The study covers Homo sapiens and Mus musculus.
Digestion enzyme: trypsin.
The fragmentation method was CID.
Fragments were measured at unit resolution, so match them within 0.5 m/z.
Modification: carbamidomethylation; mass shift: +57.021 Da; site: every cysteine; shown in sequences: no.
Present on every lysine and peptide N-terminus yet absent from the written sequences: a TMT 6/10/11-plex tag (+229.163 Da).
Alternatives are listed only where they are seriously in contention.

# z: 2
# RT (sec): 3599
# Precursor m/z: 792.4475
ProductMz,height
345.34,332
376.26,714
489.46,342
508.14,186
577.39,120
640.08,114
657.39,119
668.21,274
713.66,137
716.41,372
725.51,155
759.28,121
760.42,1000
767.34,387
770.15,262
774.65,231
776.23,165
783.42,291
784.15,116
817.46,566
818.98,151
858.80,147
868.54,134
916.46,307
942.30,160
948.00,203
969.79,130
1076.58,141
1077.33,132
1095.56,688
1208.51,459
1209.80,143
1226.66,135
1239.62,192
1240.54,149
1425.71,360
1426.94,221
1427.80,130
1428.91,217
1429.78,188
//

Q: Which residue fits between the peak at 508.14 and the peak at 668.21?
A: The residue matching the gap of 160.07 is cysteine (C) with carbamidomethylation, residue mass 160.03.

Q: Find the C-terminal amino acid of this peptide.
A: Lysine, symbol K.

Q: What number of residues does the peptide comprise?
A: Its length is 9 residues.

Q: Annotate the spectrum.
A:
* 376.26 = y(1) +K
* 489.46 = y(2) +I
* 716.41 = y(4) +NL
* 817.46 = y(5) +T
* 916.46 = y(6) +V
* 1076.58 = y(7) +C
* 1239.62 = y(8) +Y
* 345.34 = b(1) +D
* 508.14 = b(2) +Y
* 668.21 = b(3) +C
* 767.34 = b(4) +V
* 868.54 = b(5) +T
* 1095.56 = b(7) +NL
* 1208.51 = b(8) +I
* 1077.33 = b(7)-H2O
* 640.08 = a(3)
* 783.42 = precursor-H2O 2+
* 1240.54 = y(8) 13C

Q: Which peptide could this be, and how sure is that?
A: DYCVTNLIK, 0.99

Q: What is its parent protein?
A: Interferon gamma inducible protein 47 (Ifi47, Q99M59, Mus musculus), residues 216 to 224.

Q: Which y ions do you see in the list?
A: y1, y2, y4, y5, y6, y7 and y8.

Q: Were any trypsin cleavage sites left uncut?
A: None present.